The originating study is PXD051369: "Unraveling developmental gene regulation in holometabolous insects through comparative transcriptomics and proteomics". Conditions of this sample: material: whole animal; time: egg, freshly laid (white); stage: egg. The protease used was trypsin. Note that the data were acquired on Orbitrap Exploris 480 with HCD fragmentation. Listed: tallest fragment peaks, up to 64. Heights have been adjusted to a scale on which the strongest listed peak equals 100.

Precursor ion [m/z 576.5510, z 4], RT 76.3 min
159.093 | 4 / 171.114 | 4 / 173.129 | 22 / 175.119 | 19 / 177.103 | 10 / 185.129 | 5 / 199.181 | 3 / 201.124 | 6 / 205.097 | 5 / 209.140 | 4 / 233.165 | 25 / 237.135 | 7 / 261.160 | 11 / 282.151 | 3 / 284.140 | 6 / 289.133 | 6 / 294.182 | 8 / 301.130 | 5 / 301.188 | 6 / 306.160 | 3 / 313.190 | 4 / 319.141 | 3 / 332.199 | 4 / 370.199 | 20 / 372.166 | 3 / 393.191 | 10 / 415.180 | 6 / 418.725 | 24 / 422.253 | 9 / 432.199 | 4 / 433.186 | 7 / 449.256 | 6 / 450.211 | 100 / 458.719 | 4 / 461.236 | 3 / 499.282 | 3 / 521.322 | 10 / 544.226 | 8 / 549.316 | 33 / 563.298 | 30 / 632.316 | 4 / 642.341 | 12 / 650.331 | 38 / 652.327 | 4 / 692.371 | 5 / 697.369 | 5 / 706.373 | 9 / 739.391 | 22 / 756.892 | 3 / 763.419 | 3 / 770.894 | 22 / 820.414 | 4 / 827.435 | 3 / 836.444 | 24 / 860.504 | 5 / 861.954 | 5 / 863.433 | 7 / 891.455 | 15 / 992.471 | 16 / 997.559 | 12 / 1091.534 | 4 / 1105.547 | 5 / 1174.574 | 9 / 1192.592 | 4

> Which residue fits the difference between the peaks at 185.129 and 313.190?
The separation is 128.061, consistent with glutamine (Q) at residue mass 128.059.

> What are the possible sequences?
LAQHVPTLHPTSEELSIGSMR, 0.99

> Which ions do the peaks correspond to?
171.11  int. IG
173.13  int. LS-CO
175.12  y1
185.13  b2
201.12  int. LS
209.14  int. HV-CO
237.14  int. HV
282.15  y5++
289.13  y2-NH3
306.16  y2
313.19  b3
393.19  y3
415.18  int. PTSE
432.20  y4-H2O
433.19  y4-NH3
450.21  y4
499.28  b9++
521.32  a5
544.23  int. PTSEE
549.32  b5
563.30  y5
632.32  y6-H2O
650.33  y6
697.37  b13-H2O++
706.37  b13++
763.42  y7
770.89  b14++
820.41  y15-H2O++
827.44  b15++
860.50  b8
861.95  b16-H2O++
997.56  b9

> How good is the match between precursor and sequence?
Referenced to the computed m/z of 576.5508, the error is +0.4 ppm.

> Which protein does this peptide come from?
small monomeric GTPase (101735890, A0A8R1WN97), residues 45 to 65.

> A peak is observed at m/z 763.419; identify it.
What appears at m/z 763.419 is y7, namely the last 7 residues (LSIGSMR), charge 1+.

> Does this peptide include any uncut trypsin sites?
No.